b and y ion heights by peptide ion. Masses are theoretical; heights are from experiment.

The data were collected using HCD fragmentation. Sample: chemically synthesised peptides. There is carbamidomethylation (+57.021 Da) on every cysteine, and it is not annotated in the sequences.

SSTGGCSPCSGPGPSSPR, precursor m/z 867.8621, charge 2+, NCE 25
175.071 1 b2
175.119 2 y1
272.172 30 y2
276.119 1 b3
333.140 1 b4
359.204 22 y3
390.162 3 b5
446.236 3 y4
543.289 19 y5
549.753 12 y11++
550.193 8 b6
593.269 6 y12++
600.310 6 y6
637.225 16 b7
673.285 8 y13++
697.363 45 y7
701.796 12 y14++
730.306 30 y15++
734.277 1 b8
754.384 34 y8
780.830 44 y16++
824.346 6 y17++
841.416 22 y9
894.308 8 b9
981.340 9 b10
1001.447 7 y10
1038.362 13 b11
1098.500 100 y11
1135.414 1 b12
1185.532 41 y12
1192.436 7 b13
1289.489 1 b14
1345.562 9 y13
1376.521 8 b15
1402.584 6 y14
1459.605 5 y15
1463.553 8 b16
1560.605 1 b17
1560.653 1 y16

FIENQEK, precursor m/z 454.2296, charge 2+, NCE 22
147.113 3 y1
261.160 30 b2
276.155 2 y2
380.695 3 y6++
390.202 2 b3
404.214 2 y3
504.245 1 b4
518.257 10 y4
632.304 1 b5
647.299 100 y5
760.384 14 y6

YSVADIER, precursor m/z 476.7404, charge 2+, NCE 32
175.119 18 y1
251.103 30 b2
304.162 6 y2
350.171 2 b3
351.693 2 y6++
417.246 36 y3
532.273 35 y4
603.310 100 y5
702.378 83 y6
789.410 80 y7

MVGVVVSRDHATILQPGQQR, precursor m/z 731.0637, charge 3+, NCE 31
175.119 15 y1
231.116 34 b2
288.138 36 b3
293.159 8 y5++
303.178 2 y2
387.206 17 b4
486.274 6 b5
488.258 5 y4
540.785 14 b10++
556.315 4 y10++
576.303 16 b11++
585.310 93 y5
624.844 4 y11++
626.827 36 b12++
683.369 18 b13++
713.369 35 y6
739.911 13 b14++
760.408 2 y13++
803.924 24 y14++
803.940 24 b15++
826.453 36 y7
853.458 31 y15++
902.992 58 y16++
939.537 9 y8
943.503 6 b9
952.527 11 y17++
981.037 100 y18++
1030.572 14 y19++
1040.585 15 y9
1080.562 2 b10
1111.622 4 y10

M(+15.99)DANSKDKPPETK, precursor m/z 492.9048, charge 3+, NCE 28
147.113 19 y1
248.160 86 y2
263.070 26 b2
286.158 56 y5++
334.107 17 b3
350.205 20 y6++
453.703 12 b8++
474.256 26 y4
515.282 9 y9++
571.309 100 y5
572.304 45 y10++
607.822 97 y11++
615.277 33 b11++
665.336 94 y12++
778.304 8 b7
814.430 9 y7
906.399 9 b8

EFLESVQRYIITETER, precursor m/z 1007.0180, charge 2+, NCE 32
175.119 68 y1
277.118 33 b2
304.162 5 y2
390.202 17 b3
405.209 36 y3
495.256 12 b8++
519.245 7 b4
534.252 8 y4
606.277 5 b5
635.299 18 y5
704.383 10 y11++
747.899 100 y12++
812.420 6 y13++
833.404 5 b7
861.468 17 y7
868.963 9 y14++
942.497 73 y15++
989.505 34 b8
1024.531 29 y8
1152.568 8 b9
1265.652 13 b10
1378.737 17 b11
1479.784 6 b12
1608.827 23 b13
1709.875 6 b14
1838.917 23 b15

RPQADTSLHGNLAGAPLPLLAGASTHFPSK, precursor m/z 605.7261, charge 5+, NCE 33
147.113 56 y1
234.145 5 y2
331.198 26 y3
442.579 32 y13+++
454.569 4 b13+++
466.235 10 y9++
473.576 4 b14+++
478.266 12 y4
480.273 3 y14+++
497.255 3 b15+++
501.754 19 y10++
503.757 9 b9++
529.606 4 b16+++
532.268 11 b10++
558.296 28 y11++
568.284 6 b5
589.289 57 b11++
599.652 4 b18+++
614.838 8 y12++
645.831 49 b12++
663.364 58 y13++
681.350 27 b13++
709.860 100 b14++
716.373 6 y6
745.379 91 b15++
768.433 8 y15++
770.417 5 b24+++
803.405 8 y7
850.447 18 b17++
869.448 7 b8
931.463 18 y9
1002.500 19 y10
1006.506 5 b9
1115.584 11 y11

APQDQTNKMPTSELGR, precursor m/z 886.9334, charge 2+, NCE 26
232.140 4 y2
345.224 16 y3
412.183 14 b4
540.241 18 b5
641.289 12 b6
681.346 30 y12++
738.859 30 y13++
755.332 10 b7
759.400 100 y7
802.888 18 y14++
851.415 54 y15++
883.427 29 b8
890.440 59 y8
1014.467 40 b9
1018.535 14 y9
1132.578 19 y10
1233.626 20 y11
1361.684 6 y12
1476.711 5 y13